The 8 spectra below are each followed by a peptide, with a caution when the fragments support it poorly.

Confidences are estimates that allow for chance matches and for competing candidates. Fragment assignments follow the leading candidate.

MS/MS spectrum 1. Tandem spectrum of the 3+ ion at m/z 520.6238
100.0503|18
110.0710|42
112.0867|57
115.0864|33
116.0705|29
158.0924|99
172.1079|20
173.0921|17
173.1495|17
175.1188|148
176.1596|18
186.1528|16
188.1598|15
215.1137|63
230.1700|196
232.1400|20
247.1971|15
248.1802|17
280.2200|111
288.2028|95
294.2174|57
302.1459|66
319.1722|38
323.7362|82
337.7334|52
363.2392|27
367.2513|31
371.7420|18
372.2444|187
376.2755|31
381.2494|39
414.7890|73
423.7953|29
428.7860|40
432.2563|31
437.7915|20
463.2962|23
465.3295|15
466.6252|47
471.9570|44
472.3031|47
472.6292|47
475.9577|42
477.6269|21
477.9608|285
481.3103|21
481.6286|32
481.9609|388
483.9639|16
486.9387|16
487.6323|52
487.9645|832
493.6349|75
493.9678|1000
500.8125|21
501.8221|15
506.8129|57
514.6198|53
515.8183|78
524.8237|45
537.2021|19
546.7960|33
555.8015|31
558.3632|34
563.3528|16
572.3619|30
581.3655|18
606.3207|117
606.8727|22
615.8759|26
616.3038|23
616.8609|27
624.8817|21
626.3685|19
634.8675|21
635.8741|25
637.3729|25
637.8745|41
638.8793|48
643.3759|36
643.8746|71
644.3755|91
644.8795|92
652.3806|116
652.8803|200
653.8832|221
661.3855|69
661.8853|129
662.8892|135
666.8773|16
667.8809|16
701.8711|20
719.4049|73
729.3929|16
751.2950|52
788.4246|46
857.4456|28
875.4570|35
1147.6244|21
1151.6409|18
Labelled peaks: 112.0867 -> immonium R-NH3; 158.0924 -> y1-NH3; 175.1188 -> y1; 215.1137 -> y2-NH3; 230.1700 -> cleaved tag; 232.1400 -> y2; 294.2174 -> b1^2; 302.1459 -> y3-NH3; 319.1722 -> y3; 337.7334 -> b2^2; 372.2444 -> b3-H3PO4^2; 428.7860 -> b4-H3PO4^2; 432.2563 -> y4; 472.3031 -> b5-H3PO4^2; 487.9645 -> parent-H3PO4^3; 514.6198 -> parent-H2O^3; 515.8183 -> b6-H3PO4^2; 555.8015 -> b6-H2O^2; 572.3619 -> b7-H3PO4^2; 606.3207 -> y6; 615.8759 -> b8-H3PO4^2; 719.4049 -> y7; 788.4246 -> y8-H3PO4; 875.4570 -> y9-H3PO4
Putative peptide: [TMT6plex]-K[TMT6plex]SS[Phospho]ISSISGR 0.98

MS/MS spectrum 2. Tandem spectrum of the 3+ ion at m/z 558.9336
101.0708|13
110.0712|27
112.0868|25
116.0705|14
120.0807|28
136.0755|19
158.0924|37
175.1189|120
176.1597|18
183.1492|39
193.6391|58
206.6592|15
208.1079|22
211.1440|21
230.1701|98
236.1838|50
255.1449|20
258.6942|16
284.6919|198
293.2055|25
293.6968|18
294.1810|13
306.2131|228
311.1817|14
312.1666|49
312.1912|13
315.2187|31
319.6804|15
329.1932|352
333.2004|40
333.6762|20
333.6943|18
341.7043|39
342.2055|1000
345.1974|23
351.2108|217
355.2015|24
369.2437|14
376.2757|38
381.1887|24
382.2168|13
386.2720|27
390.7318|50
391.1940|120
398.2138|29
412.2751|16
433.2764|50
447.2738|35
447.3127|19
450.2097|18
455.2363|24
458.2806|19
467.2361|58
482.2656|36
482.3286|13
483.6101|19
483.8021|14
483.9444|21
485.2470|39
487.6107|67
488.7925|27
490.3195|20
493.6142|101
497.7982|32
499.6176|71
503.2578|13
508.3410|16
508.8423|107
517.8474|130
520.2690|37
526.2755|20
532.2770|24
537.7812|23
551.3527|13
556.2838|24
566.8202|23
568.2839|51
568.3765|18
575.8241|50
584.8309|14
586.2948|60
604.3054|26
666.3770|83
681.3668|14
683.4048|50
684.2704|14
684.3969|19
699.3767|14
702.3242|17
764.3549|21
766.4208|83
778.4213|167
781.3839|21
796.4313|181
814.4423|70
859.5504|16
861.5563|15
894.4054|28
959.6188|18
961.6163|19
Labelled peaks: 112.0868 -> immonium R-NH3; 158.0924 -> y1-NH3; 175.1189 -> y1; 183.1492 -> internal-PL-CO; 193.6391 -> b1^2; 211.1440 -> internal-PL; 230.1701 -> cleaved tag; 284.6919 -> b3-H3PO4^2; 294.1810 -> internal-PLT-H2O; 311.1817 -> y3-H2O; 312.1666 -> y3-NH3; 312.1912 -> internal-PLT; 329.1932 -> y3; 342.2055 -> b4-H3PO4^2; 386.2720 -> b1; 390.7318 -> b5-H3PO4^2; 391.1940 -> b4^2; 398.2138 -> y4-H3PO4; 447.2738 -> b6-H3PO4^2; 482.3286 -> b2-NH3; 485.2470 -> y5-H3PO4; 497.7982 -> b7-H3PO4^2; 526.2755 -> parent-H3PO4^3; 537.7812 -> b7-H2O^2; 568.3765 -> b3-H3PO4; 586.2948 -> y6-H3PO4; 683.4048 -> b4-H3PO4; 684.2704 -> y6; 699.3767 -> y7-H3PO4; 764.3549 -> b4-NH3; 781.3839 -> b4; 796.4313 -> y8-H3PO4; 894.4054 -> y8
Putative peptide: [TMT6plex]-RIS[Phospho]DPLTSS[Phospho]PGR 0.90; [TMT6plex]-RIS[Phospho]DPLT[Phospho]SSPGR 0.10
Same sequence; the site is what is uncertain.

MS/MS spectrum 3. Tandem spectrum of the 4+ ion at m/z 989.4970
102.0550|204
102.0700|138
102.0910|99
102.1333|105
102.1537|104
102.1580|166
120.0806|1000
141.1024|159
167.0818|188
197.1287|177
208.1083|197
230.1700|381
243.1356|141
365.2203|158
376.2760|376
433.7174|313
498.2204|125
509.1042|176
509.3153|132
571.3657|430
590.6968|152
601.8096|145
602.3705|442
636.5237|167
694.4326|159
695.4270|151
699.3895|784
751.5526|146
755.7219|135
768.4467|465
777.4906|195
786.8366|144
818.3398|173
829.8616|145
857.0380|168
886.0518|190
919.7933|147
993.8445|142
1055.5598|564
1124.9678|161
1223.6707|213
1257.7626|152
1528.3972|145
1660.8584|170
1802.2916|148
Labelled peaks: 102.0550 -> immonium E; 120.0806 -> immonium F; 230.1700 -> cleaved tag; 365.2203 -> internal-PAPV; 376.2760 -> y1; 433.7174 -> y5^2; 571.3657 -> b3; 602.3705 -> y3; 768.4467 -> y5-H3PO4; 1055.5598 -> b8
Putative peptide: [TMT6plex]-ILDPNSGEPAPVLSS[Phospho]PPPTDLSTFLSFPS[Phospho]PEK[TMT6plex] 0.30; [TMT6plex]-ILDPNSGEPAPVLSSPPPTDLSTFLS[Phospho]FPS[Phospho]PEK[TMT6plex] 0.10; [TMT6plex]-ILDPNSGEPAPVLSSPPPTDLS[Phospho]TFLSFPS[Phospho]PEK[TMT6plex] 0.05; [TMT6plex]-ILDPNSGEPAPVLS[Phospho]SPPPTDLSTFLSFPS[Phospho]PEK[TMT6plex] 0.05; something else 0.50
Same sequence; the site is what is uncertain.

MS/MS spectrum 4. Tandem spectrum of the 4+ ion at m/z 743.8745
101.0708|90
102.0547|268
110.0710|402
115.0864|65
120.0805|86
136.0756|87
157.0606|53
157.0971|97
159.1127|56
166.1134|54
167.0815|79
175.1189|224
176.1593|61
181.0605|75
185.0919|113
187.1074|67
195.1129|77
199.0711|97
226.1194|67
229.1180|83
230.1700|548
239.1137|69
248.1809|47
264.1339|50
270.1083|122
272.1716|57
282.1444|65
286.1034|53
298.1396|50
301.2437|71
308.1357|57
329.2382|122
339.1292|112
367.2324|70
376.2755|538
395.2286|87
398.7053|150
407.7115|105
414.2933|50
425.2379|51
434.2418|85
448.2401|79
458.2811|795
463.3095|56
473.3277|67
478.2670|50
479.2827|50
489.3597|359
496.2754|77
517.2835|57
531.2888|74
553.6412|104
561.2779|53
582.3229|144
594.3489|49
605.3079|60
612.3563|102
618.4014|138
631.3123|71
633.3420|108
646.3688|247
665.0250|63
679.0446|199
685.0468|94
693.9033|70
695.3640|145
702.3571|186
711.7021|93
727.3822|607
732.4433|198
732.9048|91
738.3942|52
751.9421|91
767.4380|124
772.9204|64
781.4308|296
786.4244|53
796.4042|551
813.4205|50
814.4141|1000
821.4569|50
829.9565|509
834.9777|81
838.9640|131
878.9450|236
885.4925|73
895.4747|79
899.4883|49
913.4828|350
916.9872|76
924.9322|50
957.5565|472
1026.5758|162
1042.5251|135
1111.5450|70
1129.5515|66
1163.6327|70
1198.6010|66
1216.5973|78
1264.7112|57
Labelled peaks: 101.0708 -> immonium Q; 102.0547 -> immonium E; 110.0710 -> immonium H; 157.0971 -> internal-SP-CO; 159.1127 -> internal-SV-CO; 167.0815 -> internal-SP-H2O; 185.0919 -> internal-SP; 187.1074 -> internal-SV; 195.1129 -> internal-PP; 226.1194 -> internal-PQ; 229.1180 -> internal-VE; 230.1700 -> cleaved tag; 239.1137 -> internal-TH; 264.1339 -> internal-SPP-H2O; 270.1083 -> internal-PGD; 282.1444 -> internal-SPP; 301.2437 -> a1; 329.2382 -> b1; 376.2755 -> y1; 395.2286 -> internal-PPSI; 458.2811 -> b2; 479.2827 -> y6^2; 489.3597 -> y2; 496.2754 -> internal-PPSIT; 582.3229 -> y8-H3PO4^2; 594.3489 -> b4-H2O; 612.3563 -> b4; 618.4014 -> y3; 631.3123 -> y8^2; 727.3822 -> b5; 732.4433 -> y4; 732.9048 -> y11-H3PO4^2; 781.4308 -> y12-H3PO4^2; 786.4244 -> a6; 796.4042 -> b6-H2O; 814.4141 -> b6; 829.9565 -> y13-H3PO4^2; 878.9450 -> y13^2; 885.4925 -> a7; 895.4747 -> b7-H2O; 913.4828 -> b7; 916.9872 -> y15-H3PO4^2; 957.5565 -> y6; 1026.5758 -> y7-H3PO4; 1042.5251 -> b8; 1111.5450 -> b9-H2O; 1129.5515 -> b9; 1163.6327 -> y8-H3PO4; 1216.5973 -> b10
Putative peptide: [TMT6plex]-VEPGDSVESSPPSITHS[Phospho]PQNELK[TMT6plex] 0.99
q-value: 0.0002

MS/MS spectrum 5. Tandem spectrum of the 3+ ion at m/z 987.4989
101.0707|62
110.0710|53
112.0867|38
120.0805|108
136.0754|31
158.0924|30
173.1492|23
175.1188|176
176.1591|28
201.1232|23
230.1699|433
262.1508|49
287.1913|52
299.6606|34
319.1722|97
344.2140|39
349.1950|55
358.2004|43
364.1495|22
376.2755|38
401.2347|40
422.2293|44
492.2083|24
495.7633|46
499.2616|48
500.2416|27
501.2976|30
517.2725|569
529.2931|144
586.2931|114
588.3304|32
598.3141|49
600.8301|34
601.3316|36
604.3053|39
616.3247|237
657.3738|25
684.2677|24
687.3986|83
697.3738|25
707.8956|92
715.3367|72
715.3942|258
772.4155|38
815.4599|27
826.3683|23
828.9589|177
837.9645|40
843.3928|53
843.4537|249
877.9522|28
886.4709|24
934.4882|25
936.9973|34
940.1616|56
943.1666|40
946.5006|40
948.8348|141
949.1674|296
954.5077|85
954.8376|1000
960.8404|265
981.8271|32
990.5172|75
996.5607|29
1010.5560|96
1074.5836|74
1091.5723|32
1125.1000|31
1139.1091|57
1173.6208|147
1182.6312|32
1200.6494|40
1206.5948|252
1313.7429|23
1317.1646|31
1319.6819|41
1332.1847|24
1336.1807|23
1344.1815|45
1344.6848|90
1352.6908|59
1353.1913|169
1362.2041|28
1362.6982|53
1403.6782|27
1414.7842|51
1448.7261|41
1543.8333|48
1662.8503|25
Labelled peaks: 101.0707 -> immonium Q; 112.0867 -> immonium R-NH3; 120.0805 -> immonium F; 158.0924 -> y1-NH3; 175.1188 -> y1; 230.1699 -> cleaved tag; 262.1508 -> y2; 287.1913 -> b1; 319.1722 -> y3; 344.2140 -> b2; 364.1495 -> internal-FTD; 401.2347 -> b3; 492.2083 -> internal-QFTD; 499.2616 -> y5-H2O; 500.2416 -> y5-NH3; 501.2976 -> a4; 517.2725 -> y5; 529.2931 -> b4; 586.2931 -> y6-H3PO4; 588.3304 -> a5; 598.3141 -> b5-H2O; 600.8301 -> y9-H3PO4^2; 601.3316 -> y9-H3PO4^2+i; 616.3247 -> b5; 657.3738 -> y10-H3PO4^2; 684.2677 -> y6; 687.3986 -> a6; 707.8956 -> y11-H3PO4^2; 715.3367 -> y7-H3PO4; 715.3942 -> b6; 772.4155 -> y12-H3PO4^2; 815.4599 -> a7; 828.9589 -> y13-H3PO4^2; 843.3928 -> y8-H3PO4; 843.4537 -> b7; 877.9522 -> y13^2; 886.4709 -> y14-H3PO4^2; 936.9973 -> y15-H3PO4^2; 954.8376 -> parent-H3PO4^3; 981.8271 -> parent-NH3^3; 990.5172 -> b8; 1010.5560 -> b15^2; 1074.5836 -> b16^2; 1091.5723 -> b9; 1139.1091 -> b17^2; 1173.6208 -> b18-H3PO4^2; 1200.6494 -> y9-H3PO4; 1206.5948 -> b10; 1313.7429 -> y10-H3PO4; 1319.6819 -> b11; 1344.6848 -> b22-H3PO4^2; 1414.7842 -> y11-H3PO4; 1448.7261 -> b12; 1543.8333 -> y12-H3PO4; 1662.8503 -> b14
Putative peptide: [TMT6plex]-GGGQSVQFTDIETLK[TMT6plex]QES[Phospho]PTGSR 0.99

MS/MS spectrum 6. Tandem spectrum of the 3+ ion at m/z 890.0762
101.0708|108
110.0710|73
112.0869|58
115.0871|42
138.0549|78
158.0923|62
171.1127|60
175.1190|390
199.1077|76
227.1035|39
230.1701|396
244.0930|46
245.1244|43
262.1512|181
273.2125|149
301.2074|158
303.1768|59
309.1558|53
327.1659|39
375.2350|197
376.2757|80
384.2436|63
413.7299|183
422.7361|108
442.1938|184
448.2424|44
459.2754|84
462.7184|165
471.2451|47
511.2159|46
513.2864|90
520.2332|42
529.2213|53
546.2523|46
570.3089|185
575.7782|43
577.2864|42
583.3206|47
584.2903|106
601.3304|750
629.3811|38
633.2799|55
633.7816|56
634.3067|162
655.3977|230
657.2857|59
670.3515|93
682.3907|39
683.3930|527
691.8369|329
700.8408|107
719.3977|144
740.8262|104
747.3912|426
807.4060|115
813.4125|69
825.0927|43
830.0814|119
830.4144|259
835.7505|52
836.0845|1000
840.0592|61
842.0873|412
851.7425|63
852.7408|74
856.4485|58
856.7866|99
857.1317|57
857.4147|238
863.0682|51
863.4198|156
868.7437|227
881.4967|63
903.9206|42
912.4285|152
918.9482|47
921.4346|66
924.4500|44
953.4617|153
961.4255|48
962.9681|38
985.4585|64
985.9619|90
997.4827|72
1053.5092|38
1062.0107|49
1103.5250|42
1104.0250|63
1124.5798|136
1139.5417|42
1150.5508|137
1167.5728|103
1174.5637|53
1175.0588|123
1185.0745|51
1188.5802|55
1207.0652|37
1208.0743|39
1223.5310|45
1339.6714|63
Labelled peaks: 101.0708 -> immonium Q; 112.0869 -> immonium R-NH3; 158.0923 -> y1-NH3; 175.1190 -> y1; 230.1701 -> cleaved tag; 245.1244 -> y2-NH3; 262.1512 -> y2; 273.2125 -> a1; 301.2074 -> b1; 309.1558 -> internal-PTQ-H2O; 327.1659 -> internal-PTQ; 375.2350 -> y3; 384.2436 -> b2-CH4SO; 413.7299 -> y7-H3PO4^2; 442.1938 -> internal-PTQD; 448.2424 -> b2; 462.7184 -> y7^2; 471.2451 -> y8-H3PO4^2; 513.2864 -> b3-CH4SO; 520.2332 -> y8^2; 529.2213 -> internal-PTQDS; 570.3089 -> b4-CH4SO; 577.2864 -> b3; 583.3206 -> y5-H2O; 584.2903 -> y10-H3PO4^2; 601.3304 -> y5; 633.2799 -> y10^2; 633.7816 -> y10^2+i; 634.3067 -> b4; 657.2857 -> internal-PTQDSQ; 670.3515 -> y6-H3PO4; 683.3930 -> b5-CH4SO; 691.8369 -> y12-H3PO4^2; 719.3977 -> a5; 740.8262 -> y12^2; 747.3912 -> b5; 857.4147 -> parent-H3PO4^3; 868.7437 -> parent-CH4SO^3; 881.4967 -> b7-CH4SO; 912.4285 -> y16-H3PO4^2; 961.4255 -> y16^2; 985.4585 -> b16-H3PO4^2; 985.9619 -> b16-H3PO4^2+i; 997.4827 -> y18-H3PO4^2; 1062.0107 -> y19-H3PO4^2; 1124.5798 -> b9-CH4SO; 1167.5728 -> y10-H3PO4; 1188.5802 -> b9; 1339.6714 -> b11-CH4SO
Putative peptide: [TMT6plex]-AM[Oxidation]EGIPTQDSQPEDRS[Phospho]PELSR 0.99
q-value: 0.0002

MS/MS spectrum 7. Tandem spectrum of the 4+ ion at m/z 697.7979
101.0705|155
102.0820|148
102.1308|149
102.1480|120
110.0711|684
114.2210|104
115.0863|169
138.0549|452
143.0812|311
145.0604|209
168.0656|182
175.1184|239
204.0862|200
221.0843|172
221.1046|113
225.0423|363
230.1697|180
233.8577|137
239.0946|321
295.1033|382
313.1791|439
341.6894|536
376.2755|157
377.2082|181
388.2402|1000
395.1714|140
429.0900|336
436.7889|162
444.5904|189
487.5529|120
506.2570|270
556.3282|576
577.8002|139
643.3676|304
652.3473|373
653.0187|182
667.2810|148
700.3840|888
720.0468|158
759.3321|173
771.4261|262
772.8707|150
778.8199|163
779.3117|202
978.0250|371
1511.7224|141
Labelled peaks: 101.0705 -> immonium Q; 110.0711 -> immonium H; 175.1184 -> y1; 230.1697 -> cleaved tag; 388.2402 -> b2; 506.2570 -> y4; 556.3282 -> b4; 643.3676 -> b5; 700.3840 -> b6; 771.4261 -> b7
Putative peptide: [TMT6plex]-SAPASGAAAADQHSQSSC[Carbamidomethyl]S[Phospho]SDTTER 0.25; [TMT6plex]-SAPASGAAAADQHSQSSC[Carbamidomethyl]SS[Phospho]DTTER 0.25; [TMT6plex]-SAPASGAAAADQHSQSS[Phospho]C[Carbamidomethyl]SSDTTER 0.15; [TMT6plex]-SAPASGAAAADQHSQS[Phospho]SC[Carbamidomethyl]SSDTTER 0.15; something else 0.20
Same sequence; the site is what is uncertain.

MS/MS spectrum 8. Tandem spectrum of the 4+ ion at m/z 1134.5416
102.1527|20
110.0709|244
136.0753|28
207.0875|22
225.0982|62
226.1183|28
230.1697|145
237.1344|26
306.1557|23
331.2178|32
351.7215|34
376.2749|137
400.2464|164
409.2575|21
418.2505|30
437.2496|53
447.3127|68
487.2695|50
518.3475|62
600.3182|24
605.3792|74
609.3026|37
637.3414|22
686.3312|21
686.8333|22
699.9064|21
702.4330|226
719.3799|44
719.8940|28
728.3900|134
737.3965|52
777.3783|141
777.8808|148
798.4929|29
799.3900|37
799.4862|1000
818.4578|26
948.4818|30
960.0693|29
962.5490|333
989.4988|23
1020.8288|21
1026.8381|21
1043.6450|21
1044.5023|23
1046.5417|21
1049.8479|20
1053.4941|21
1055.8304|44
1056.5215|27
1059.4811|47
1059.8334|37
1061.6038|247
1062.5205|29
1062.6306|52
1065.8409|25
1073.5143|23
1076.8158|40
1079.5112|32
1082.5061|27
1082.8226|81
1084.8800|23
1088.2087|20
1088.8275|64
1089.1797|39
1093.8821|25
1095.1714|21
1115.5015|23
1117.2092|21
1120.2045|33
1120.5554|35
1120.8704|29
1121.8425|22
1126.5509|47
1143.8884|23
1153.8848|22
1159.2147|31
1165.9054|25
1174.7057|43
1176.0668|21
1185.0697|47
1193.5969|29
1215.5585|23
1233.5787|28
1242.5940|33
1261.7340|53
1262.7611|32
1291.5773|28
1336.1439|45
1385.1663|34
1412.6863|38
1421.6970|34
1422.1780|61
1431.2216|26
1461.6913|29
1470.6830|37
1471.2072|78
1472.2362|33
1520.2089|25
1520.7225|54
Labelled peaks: 110.0709 -> immonium H; 136.0753 -> immonium Y; 207.0875 -> internal-HS-H2O; 225.0982 -> internal-HS; 230.1697 -> cleaved tag; 237.1344 -> internal-VH; 331.2178 -> b1; 351.7215 -> y5^2; 376.2749 -> y1; 400.2464 -> y6^2; 418.2505 -> b2; 437.2496 -> internal-VHSL; 447.3127 -> y2; 487.2695 -> b3-H3PO4; 518.3475 -> y3; 605.3792 -> y4; 637.3414 -> b11-H3PO4^2; 686.3312 -> b11^2; 686.8333 -> b11^2+i; 699.9064 -> y11^2; 702.4330 -> y5; 777.3783 -> b13-H3PO4^2; 777.8808 -> b13-H3PO4^2+i; 799.4862 -> y6; 962.5490 -> y7; 1053.4941 -> b8-H2O; 1126.5509 -> y29^3; 1174.7057 -> y9; 1215.5585 -> b10; 1261.7340 -> y10; 1385.1663 -> y24-H2O^2; 1520.2089 -> b27-H3PO4^2; 1520.7225 -> b27-H3PO4^2+i
Putative peptide: [TMT6plex]-TSS[Phospho]NASTISGRLS[Phospho]PIMTEQDDLGDGDVHSLVYPPSAAK[TMT6plex] 0.70; [TMT6plex]-TSS[Phospho]NASTISGRLSPIMT[Phospho]EQDDLGDGDVHSLVYPPSAAK[TMT6plex] 0.10; [TMT6plex]-TSSNASTIS[Phospho]GRLS[Phospho]PIMTEQDDLGDGDVHSLVYPPSAAK[TMT6plex] 0.05; something else 0.15
Same sequence; the site is what is uncertain.

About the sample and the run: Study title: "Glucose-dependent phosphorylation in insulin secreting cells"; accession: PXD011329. The material is from Rattus norvegicus. RIPA lysis, TCEP reduction, iodoacetamide alkylation, methanol/chloroform precipitation, trypsin/LysC digestion, TMT10plex labelling and pooling, TiO2 phosphopeptide enrichment; nano RP-LC MS/MS on an LTQ Orbitrap Elite with C18 PepMap columns. The peptides come from proteins digested with trypsin. Spectra were acquired on LTQ Orbitrap Elite.